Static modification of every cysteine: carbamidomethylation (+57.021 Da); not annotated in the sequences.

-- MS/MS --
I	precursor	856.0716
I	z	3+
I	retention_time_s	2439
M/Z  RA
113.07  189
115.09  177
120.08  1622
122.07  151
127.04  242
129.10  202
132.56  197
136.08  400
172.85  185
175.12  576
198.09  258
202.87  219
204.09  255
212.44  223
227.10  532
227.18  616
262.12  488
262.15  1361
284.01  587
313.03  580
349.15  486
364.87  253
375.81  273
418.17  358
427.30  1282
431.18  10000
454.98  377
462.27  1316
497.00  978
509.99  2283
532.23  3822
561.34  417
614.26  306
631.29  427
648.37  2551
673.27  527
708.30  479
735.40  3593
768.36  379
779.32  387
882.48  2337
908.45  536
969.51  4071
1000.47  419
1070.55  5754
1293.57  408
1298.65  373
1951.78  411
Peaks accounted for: 175.12 is y1, 262.15 is y2, 462.27 is y4, 561.34 is y5, 648.37 is y6, 735.40 is y7, 882.48 is y8, 969.51 is y9, 1070.55 is y10, 262.12 is b3, 349.15 is b4, 708.30 is b8, 1000.47 is y21-NH3(2+), 418.17 is b5-H2O, 120.08 is imm F
What it could be:
* GGFSSNSASGGSGSQAR[+0.9840]TSFSSVTVSR, 0.98
Modifications: citrullination on R17 | Chemical formula: C103H164N34O43 | Mass error: +9.3 ppm | Observed mass: 2565.193 Da

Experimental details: Derived from Homo sapiens. The peptides result from digestion with trypsin. Tandem mass spectra were obtained by HCD.